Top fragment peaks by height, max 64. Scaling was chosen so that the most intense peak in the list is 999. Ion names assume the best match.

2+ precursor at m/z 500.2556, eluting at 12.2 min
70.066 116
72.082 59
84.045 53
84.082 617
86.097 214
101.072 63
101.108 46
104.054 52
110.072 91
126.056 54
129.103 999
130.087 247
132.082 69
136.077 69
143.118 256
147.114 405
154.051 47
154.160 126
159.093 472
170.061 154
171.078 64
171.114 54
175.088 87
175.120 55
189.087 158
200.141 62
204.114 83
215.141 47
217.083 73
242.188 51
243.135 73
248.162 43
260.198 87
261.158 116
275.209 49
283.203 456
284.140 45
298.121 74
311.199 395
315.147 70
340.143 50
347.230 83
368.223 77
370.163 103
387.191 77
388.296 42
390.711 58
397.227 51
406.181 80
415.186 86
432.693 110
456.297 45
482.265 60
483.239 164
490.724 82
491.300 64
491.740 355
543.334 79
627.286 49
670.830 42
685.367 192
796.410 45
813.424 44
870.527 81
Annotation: [(84.045, "imm Q-NH3"), (84.082, "imm K-NH3"), (86.097, "imm L/I"), (101.072, "imm Q"), (101.108, "imm K"), (110.072, "imm H"), (129.103, "y1-H2O"), (130.087, "y1-NH3"), (147.114, "y1"), (159.093, "imm W"), (242.188, "y2-H2O"), (260.198, "y2"), (298.121, "b2-NH3"), (315.147, "b2"), (347.230, "y3"), (491.740, "precursor-NH3(2+)"), (685.367, "y6"), (813.424, "y7")]
Proposed sequence: WQNSHSIK (99%)
Elemental formula: C44H66N14O13; Monoisotopic mass: 998.4934 Da; Mass error: +3.3 ppm; Share of listed intensity explained: 49%; Cleavages seen: 5 of 7; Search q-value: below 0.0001

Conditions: The specimen is from Mus musculus. Cleavage enzyme: trypsin. Peptides were fragmented with HCD and the spectra were recorded on Q Exactive HF.